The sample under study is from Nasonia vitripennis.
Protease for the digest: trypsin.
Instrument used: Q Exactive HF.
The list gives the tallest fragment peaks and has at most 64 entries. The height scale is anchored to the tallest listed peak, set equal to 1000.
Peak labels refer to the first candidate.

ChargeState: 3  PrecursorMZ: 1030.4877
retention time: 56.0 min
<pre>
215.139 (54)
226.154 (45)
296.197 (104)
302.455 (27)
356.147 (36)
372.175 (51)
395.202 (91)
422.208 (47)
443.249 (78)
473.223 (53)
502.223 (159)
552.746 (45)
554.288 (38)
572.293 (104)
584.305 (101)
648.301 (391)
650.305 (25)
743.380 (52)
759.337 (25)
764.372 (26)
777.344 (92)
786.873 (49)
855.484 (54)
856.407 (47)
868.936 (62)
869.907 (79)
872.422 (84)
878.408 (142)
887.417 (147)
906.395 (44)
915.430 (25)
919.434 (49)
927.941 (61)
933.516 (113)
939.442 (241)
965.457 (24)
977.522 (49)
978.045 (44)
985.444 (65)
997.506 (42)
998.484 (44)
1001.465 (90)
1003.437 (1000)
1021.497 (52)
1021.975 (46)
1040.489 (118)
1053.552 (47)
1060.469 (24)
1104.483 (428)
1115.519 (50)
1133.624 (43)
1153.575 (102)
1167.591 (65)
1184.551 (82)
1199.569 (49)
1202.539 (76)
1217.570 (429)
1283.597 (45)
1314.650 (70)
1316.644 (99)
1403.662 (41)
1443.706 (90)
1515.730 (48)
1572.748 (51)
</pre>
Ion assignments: 215.14 -> internal TL | 226.15 -> internal PK | 296.20 -> b(3)-H2O | 356.15 -> internal EEP | 372.18 -> internal LEE | 422.21 -> y(3) | 443.25 -> b(4) | 473.22 -> internal TLEE | 502.22 -> y(8)(2+) | 552.75 -> y(9)(2+) | 554.29 -> b(5)-H2O | 572.29 -> b(5) | 584.31 -> b(10)(2+) | 648.30 -> y(5) | 650.31 -> y(11)-NH3(2+) | 743.38 -> internal PKQQNF | 759.34 -> y(6)-H2O | 777.34 -> y(6) | 786.87 -> b(13)(2+) | 878.41 -> b(15)-H2O(2+) | 887.42 -> b(15)(2+) | 906.40 -> y(7) | 927.94 -> b(16)-H2O(2+) | 939.44 -> y(8)-CH4SO | 1003.44 -> y(8) | 1040.49 -> y(9)-CH4SO | 1053.55 -> b(9) | 1104.48 -> y(9) | 1153.58 -> y(10)-CH4SO | 1167.59 -> b(10) | 1199.57 -> y(10)-H2O | 1202.54 -> y(20)-NH3(2+) | 1217.57 -> y(10) | 1314.65 -> b(11) | 1316.64 -> y(11) | 1403.66 -> y(12) | 1443.71 -> b(12) | 1572.75 -> b(13)
Call: VTLEEPKQQNFEENSVLTPEEPEM(+15.99)QK, probability 99%
Calculated mass: 3088.4547 Da
Error: -4.3 ppm
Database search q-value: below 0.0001
Protein match: PPM-type phosphatase domain-containing protein (A0A7M7G8C3)
Residues: 1265-1290
Organism: Nasonia vitripennis
Residues the ladder does not order: V1-E4, P6-Q9, P22-E23, M24-K26